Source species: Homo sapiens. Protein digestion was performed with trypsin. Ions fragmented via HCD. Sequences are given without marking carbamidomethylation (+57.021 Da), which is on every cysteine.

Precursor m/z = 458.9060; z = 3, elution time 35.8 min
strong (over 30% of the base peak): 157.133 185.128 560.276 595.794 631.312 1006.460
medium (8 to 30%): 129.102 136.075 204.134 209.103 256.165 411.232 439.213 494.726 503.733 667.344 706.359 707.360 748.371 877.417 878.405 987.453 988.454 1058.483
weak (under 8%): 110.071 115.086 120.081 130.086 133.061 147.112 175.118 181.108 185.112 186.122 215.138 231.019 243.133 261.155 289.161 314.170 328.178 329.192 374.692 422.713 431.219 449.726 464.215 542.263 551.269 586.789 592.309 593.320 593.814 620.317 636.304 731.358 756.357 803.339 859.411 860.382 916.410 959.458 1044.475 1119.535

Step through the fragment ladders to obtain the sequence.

A neutral mass of 1373.696 Da follows from the precursor at m/z 458.9060 with charge 3+.

y ions: C-terminus first, starting mass water plus a proton (19.018):
y1 147.112: +128.094 = K
y2 204.134: +57.022 = G
y4 464.215: +260.081 = a gap consistent with E + M
y5 620.317: +156.102 = R
y6 748.371: +128.054 = Q
y7 877.417: +129.046 = E
y8 1006.460: +129.043 = E
y9 1119.535: +113.075 = L/I
MH+ - last y ion: 255.17 = a gap consistent with R + V

We read the b series from the N-terminus, starting from a proton (1.007):
b2 185.128: +184.121 = a gap consistent with A + L/I
b3 256.165: +71.037 = A

Combined: [184.121 Da]ALEEQR[260.081 Da]GK. These steps give only the mass of each gap. Each L may be isoleucine.

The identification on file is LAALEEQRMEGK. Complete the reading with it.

184.121 = LA (calculated 184.121)
260.081 = ME (calculated 260.083)
Whole peptide: calculated 1373.697 Da, measured 1373.696.

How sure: 0.99
Labelled peaks: y10^2 = 595.794; a2 = 157.133; y11^2 = 631.312; b2 = 185.128; y9^2 = 560.276; y8 = 1006.460; y2 = 204.134; y8^2 = 503.733; y7 = 877.417; y1-18 = 129.102; y8-18 = 988.454; y6 = 748.371; y7^2 = 439.213; y8-18^2 = 494.726; b3 = 256.165; internal LE = 243.133; y9 = 1119.535; y1 = 147.112; y1-17 = 130.086; y5 = 620.317; y2-18 = 186.122; y10-18^2 = 586.789; y6^2 = 374.692; y9-18^2 = 551.269; y7-18 = 859.411; internal ALE = 314.170; y4 = 464.215; internal LE-28 = 215.138